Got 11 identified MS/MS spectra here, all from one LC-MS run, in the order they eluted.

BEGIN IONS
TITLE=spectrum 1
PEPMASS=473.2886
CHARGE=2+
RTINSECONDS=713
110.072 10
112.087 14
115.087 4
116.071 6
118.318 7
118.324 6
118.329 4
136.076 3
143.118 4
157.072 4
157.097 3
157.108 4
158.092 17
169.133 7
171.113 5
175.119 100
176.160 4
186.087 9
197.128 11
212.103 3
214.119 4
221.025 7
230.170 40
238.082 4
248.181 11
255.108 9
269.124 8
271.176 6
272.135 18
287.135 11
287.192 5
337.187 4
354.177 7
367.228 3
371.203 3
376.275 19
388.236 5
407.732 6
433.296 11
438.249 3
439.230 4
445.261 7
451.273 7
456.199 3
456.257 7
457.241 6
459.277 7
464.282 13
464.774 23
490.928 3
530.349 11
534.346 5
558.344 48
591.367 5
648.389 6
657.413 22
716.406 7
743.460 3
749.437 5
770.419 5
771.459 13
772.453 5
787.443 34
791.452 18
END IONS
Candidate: [+229.1629]-GTGIVNR
Confidence in the match: 98%
Annotated peaks: {"112.087": "imm. R-NH3", "143.118": "internal-GI-CO", "157.108": "y1-H2O", "158.092": "y1-NH3", "171.113": "internal-GI", "175.119": "y1", "214.119": "internal-VN", "230.170": "intact tag", "272.135": "y2-NH3", "287.192": "b1", "371.203": "y3-NH3", "388.236": "b2", "445.261": "b3", "464.282": "parent-H2O 2+", "464.774": "parent-NH3 2+", "530.349": "a4", "558.344": "b4", "657.413": "b5", "743.460": "a6", "771.459": "b6"}

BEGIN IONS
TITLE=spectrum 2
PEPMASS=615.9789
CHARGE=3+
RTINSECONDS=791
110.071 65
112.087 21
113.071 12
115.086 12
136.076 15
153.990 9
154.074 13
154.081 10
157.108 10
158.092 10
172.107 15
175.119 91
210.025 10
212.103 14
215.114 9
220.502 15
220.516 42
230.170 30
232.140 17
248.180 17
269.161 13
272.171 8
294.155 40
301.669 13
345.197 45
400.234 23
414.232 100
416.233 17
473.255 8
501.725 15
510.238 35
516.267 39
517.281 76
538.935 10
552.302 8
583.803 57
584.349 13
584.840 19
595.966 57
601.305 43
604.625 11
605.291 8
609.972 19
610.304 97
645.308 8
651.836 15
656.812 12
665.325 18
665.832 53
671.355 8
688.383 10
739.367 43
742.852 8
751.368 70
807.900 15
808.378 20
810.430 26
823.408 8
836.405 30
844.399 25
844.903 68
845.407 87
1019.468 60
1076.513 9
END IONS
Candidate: [+229.1629]-DATPGRPNYEFHGR
Confidence in the match: 99%
Annotated peaks: {"110.071": "imm. H", "112.087": "imm. R-NH3", "136.076": "imm. Y", "157.108": "y1-H2O", "158.092": "y1-NH3", "175.119": "y1", "212.103": "internal-PN", "215.114": "y2-NH3", "230.170": "intact tag", "232.140": "y2", "345.197": "b1", "414.232": "b6 2+", "416.233": "b2", "501.725": "y8-NH3 2+", "510.238": "y8 2+", "516.267": "y4", "517.281": "b3", "601.305": "b9 2+", "609.972": "parent-H2O 3+", "610.304": "parent-NH3 3+", "645.308": "y5", "656.812": "y11-NH3 2+", "665.325": "y11 2+", "665.832": "b10 2+", "671.355": "b5", "739.367": "b11 2+", "742.852": "y13-NH3 2+", "751.368": "y13 2+", "807.900": "b12 2+", "808.378": "y6", "810.430": "b6-NH3", "836.405": "b13 2+", "1019.468": "y8"}

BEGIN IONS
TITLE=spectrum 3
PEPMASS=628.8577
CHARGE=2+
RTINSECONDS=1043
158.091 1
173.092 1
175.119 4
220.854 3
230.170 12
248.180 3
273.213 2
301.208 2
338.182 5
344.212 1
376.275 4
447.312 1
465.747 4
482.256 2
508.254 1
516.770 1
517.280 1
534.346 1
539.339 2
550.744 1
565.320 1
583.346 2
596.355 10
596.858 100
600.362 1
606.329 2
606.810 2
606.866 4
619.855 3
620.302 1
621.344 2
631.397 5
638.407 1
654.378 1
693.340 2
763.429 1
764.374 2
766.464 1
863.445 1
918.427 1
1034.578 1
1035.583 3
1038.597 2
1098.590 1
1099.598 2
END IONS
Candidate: [+229.1629]-GGM[+15.9949]GAVYK[+229.1629]
Confidence in the match: 90%
Annotated peaks: {"230.170": "intact tag", "344.212": "b2", "376.275": "y1", "539.339": "y2", "596.858": "parent-CH4SO 2+", "619.855": "parent-H2O 2+", "638.407": "y3", "654.378": "b6-CH4SO", "766.464": "y5"}

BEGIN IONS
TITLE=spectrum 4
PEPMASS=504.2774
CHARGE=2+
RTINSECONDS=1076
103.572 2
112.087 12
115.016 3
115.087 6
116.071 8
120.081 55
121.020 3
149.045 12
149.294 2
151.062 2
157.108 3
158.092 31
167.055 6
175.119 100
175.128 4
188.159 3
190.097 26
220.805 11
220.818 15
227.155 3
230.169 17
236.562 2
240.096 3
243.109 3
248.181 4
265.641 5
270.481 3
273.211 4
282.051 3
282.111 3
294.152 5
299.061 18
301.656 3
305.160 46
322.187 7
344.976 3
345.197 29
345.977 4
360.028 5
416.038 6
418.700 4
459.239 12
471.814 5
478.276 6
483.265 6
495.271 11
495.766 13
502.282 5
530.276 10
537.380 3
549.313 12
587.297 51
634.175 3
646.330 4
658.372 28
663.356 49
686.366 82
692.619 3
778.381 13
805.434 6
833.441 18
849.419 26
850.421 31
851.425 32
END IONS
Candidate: [+229.1629]-DNAGVFR
Confidence in the match: 99%
Annotated peaks: {"112.087": "imm. R-NH3", "120.081": "imm. F", "157.108": "y1-H2O", "158.092": "y1-NH3", "175.119": "y1", "230.169": "intact tag", "243.109": "internal-NAG", "305.160": "y2-NH3", "322.187": "y2", "345.197": "b1", "459.239": "b2", "478.276": "y4", "495.271": "parent-H2O 2+", "495.766": "parent-NH3 2+", "502.282": "a3", "530.276": "b3", "549.313": "y5", "587.297": "b4", "646.330": "y6-NH3", "658.372": "a5", "663.356": "y6", "686.366": "b5", "805.434": "a6", "833.441": "b6"}

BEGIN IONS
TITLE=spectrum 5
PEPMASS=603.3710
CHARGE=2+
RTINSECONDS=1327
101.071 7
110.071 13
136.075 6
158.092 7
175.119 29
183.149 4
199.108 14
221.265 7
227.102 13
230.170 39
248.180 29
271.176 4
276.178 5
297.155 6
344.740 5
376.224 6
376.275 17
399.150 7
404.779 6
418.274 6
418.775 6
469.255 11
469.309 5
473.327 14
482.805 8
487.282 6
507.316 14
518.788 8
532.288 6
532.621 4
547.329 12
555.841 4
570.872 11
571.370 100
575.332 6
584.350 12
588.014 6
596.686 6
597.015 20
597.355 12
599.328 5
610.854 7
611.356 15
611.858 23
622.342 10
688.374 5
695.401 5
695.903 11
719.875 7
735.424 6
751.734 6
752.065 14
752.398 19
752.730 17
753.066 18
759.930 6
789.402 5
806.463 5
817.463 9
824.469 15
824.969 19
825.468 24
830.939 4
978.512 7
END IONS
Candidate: [+229.1629]-M[+15.9949]LAATPK[+229.1629]
Confidence in the match: 90%
Annotated peaks: {"230.170": "intact tag", "376.275": "y1", "473.327": "y2", "571.370": "parent-CH4SO 2+"}

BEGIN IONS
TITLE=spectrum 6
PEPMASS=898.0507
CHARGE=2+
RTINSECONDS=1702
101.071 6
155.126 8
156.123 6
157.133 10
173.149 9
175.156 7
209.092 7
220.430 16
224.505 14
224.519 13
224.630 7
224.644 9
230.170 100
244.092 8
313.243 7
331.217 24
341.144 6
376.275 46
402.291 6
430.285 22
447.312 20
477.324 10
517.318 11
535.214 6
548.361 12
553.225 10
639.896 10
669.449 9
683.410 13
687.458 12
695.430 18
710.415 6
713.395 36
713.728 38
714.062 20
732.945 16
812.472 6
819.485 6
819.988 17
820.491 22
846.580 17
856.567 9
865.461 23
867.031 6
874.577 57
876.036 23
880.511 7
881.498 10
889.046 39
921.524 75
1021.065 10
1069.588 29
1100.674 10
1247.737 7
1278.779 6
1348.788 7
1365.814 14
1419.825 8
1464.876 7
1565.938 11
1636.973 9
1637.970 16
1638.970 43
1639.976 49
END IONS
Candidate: [+229.1629]-TVSK[+229.1629]PEFTAK[+229.1629]
Confidence in the match: 99%
Annotated peaks: {"230.170": "intact tag", "331.217": "b1", "376.275": "y1", "402.291": "a2", "430.285": "b2", "447.312": "y2", "517.318": "b3", "548.361": "y3", "639.896": "y7 2+", "683.410": "y8 2+", "695.430": "y4", "710.415": "b9 2+", "732.945": "y9 2+", "846.580": "a4", "856.567": "b4-H2O", "874.577": "b4", "889.046": "parent-H2O 2+", "921.524": "y6", "1100.674": "b6", "1247.737": "b7", "1278.779": "y7", "1348.788": "b8", "1365.814": "y8", "1419.825": "b9", "1464.876": "y9"}

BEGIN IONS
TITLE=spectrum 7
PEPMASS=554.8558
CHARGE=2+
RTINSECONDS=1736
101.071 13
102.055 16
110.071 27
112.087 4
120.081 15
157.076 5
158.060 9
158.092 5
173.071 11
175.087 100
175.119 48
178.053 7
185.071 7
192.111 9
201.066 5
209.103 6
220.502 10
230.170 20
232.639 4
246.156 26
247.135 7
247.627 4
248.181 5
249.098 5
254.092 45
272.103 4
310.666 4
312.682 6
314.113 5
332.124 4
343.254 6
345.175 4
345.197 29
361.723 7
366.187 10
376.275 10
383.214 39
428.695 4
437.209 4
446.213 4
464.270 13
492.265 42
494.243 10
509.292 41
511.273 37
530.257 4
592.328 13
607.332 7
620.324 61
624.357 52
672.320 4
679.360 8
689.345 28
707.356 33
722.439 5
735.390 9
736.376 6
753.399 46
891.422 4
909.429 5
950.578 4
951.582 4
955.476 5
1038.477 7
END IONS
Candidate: [+229.1629]-LLHEIVR
Confidence in the match: 85%
Other possibilities: anything else (confidence 15%)
Annotated peaks: {"102.055": "imm. E", "110.071": "imm. H", "112.087": "imm. R-NH3", "158.092": "y1-NH3", "175.119": "y1", "230.170": "intact tag", "343.254": "b1", "361.723": "b4 2+", "722.439": "b4"}

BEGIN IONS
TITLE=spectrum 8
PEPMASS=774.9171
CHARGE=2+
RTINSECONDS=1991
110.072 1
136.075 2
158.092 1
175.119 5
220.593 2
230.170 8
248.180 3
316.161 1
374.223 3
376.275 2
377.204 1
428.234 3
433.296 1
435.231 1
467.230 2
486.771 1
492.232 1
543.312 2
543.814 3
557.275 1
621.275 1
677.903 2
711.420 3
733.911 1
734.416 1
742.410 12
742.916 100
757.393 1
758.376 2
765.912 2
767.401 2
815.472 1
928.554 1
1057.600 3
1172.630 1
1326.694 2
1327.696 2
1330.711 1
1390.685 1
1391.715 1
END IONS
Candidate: [+229.1629]-M[+15.9949]DEIQAAVLSAR
Confidence in the match: 90%
Annotated peaks: {"158.092": "y1-NH3", "175.119": "y1", "230.170": "intact tag", "316.161": "y3-NH3", "377.204": "b1", "428.234": "b2-CH4SO", "492.232": "b2", "557.275": "b3-CH4SO", "621.275": "b3", "742.916": "parent-CH4SO 2+", "765.912": "parent-H2O 2+", "815.472": "y8", "928.554": "y9", "1057.600": "y10", "1172.630": "y11"}

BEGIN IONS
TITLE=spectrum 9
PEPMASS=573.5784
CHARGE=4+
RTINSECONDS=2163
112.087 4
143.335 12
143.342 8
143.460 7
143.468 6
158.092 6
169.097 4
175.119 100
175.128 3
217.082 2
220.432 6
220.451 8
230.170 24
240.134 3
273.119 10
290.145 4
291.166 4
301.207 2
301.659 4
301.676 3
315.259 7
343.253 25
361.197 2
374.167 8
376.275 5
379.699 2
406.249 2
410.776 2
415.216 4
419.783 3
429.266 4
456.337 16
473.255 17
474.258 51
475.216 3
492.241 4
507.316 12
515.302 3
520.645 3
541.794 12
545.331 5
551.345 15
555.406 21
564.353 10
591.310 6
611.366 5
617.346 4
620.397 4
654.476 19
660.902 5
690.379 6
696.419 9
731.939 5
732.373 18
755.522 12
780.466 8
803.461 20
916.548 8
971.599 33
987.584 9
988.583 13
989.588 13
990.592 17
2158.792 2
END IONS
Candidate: [+229.1629]-AAGSTDPAAVK[+229.1629]DEIMK[+229.1629]
Confidence in the match: 90%
Annotated peaks: {"230.170": "intact tag", "301.207": "b1", "376.275": "y1", "429.266": "b3", "507.316": "y2", "520.645": "y10 3+", "611.366": "y6 2+", "617.346": "b5", "620.397": "y3", "660.902": "y7 2+", "696.419": "y8 2+", "731.939": "y9 2+", "732.373": "b6", "780.466": "y10 2+"}
Probable co-eluting peptide: [+229.1629]-LLVVTTDR/2 at m/z 573.36, with y1 175.119, y2 290.145, b2 456.337, y4 492.241, b3 555.406, y5 591.310, b4 654.476, y6 690.379, b5 755.522, y7 803.461, b7 971.599

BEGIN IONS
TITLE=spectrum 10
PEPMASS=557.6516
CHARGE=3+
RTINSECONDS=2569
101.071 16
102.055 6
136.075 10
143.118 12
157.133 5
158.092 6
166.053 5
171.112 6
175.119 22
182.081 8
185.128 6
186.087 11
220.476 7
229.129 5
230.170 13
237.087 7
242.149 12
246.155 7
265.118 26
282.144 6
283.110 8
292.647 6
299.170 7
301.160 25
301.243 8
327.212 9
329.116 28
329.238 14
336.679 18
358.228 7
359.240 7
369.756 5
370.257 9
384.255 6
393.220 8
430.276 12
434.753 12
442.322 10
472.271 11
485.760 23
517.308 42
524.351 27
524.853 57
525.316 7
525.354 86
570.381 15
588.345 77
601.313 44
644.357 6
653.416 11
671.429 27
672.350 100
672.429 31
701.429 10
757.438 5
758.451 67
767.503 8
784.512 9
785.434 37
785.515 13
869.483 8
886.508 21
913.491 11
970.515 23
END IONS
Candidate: [+229.1629]-QNEALQGIASALAR
Confidence in the match: 99%
Annotated peaks: {"101.071": "imm. Q", "102.055": "imm. E", "143.118": "internal-GI-CO", "157.133": "internal-AL-CO", "158.092": "y1-NH3", "171.112": "internal-GI", "175.119": "y1", "185.128": "internal-AL", "186.087": "internal-QG", "229.129": "y2-NH3", "230.170": "intact tag", "242.149": "internal-LQ", "246.155": "y2", "299.170": "internal-LQG", "358.228": "b1", "359.240": "y3", "430.276": "y4", "434.753": "y9-H2O 2+", "472.271": "b2", "517.308": "y5", "588.345": "y6", "601.313": "b3", "644.357": "a4", "672.350": "b4", "701.429": "y7", "757.438": "a5", "758.451": "y8", "785.434": "b5", "869.483": "y9-NH3", "886.508": "y9", "913.491": "b6", "970.515": "b7"}

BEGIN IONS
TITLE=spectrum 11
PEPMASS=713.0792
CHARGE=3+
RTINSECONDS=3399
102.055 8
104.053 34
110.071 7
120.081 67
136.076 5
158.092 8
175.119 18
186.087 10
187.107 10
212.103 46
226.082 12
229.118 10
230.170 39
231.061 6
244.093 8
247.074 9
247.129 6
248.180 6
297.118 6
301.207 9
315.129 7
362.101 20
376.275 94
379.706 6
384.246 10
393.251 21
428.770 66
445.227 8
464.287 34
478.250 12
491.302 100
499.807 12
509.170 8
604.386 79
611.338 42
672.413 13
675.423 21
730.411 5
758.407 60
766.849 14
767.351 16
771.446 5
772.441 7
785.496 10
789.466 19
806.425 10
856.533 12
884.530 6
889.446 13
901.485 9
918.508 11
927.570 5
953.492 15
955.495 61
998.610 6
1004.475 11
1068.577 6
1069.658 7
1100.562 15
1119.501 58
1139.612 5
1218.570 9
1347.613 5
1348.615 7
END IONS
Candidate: [+229.1629]-LVETIAAAALPNVQNLDR
Confidence in the match: 90%
Annotated peaks: {"102.055": "imm. E", "158.092": "y1-NH3", "175.119": "y1", "230.170": "intact tag", "478.250": "y8 2+", "672.413": "b4", "785.496": "b5", "856.533": "b6", "927.570": "b7", "955.495": "y8", "998.610": "b8", "1068.577": "y9", "1139.612": "y10"}
Probable co-eluting peptide: [+229.1629]-AYFFMDDVENALDK[+229.1629]/3 at m/z 712.70, with y1 376.275, y2 491.302, y3 604.386, b3 611.338, y4 675.423, b4 758.407, y5 789.466, b5 889.446, y6 918.508, b6 1004.475, b7 1119.501, b8 1218.570, b9 1347.613

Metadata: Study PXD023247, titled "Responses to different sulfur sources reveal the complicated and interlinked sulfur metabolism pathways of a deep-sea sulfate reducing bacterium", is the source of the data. Source species: Oceanidesulfovibrio marinus. Digestion: trypsin. MS2 spectra: HCD, acquired on Q Exactive Plus.